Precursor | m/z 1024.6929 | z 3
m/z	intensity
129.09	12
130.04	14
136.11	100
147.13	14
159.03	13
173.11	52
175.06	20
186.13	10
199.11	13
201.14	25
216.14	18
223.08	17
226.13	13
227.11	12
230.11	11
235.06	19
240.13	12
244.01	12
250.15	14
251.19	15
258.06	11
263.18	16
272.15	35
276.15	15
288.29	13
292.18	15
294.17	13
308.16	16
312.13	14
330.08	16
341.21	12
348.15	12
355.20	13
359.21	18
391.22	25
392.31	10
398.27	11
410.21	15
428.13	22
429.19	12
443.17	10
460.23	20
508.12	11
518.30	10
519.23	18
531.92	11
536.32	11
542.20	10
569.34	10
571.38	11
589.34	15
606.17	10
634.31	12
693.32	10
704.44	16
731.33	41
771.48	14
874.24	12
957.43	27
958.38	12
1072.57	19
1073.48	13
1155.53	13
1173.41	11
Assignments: none
Shortlist: no confident match
Measured neutral mass: 3071.057 Da

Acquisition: Taxonomy: Mus musculus. Instrument for these spectra: Orbitrap Fusion Lumos. Expect fragment mass errors of up to 0.5 m/z.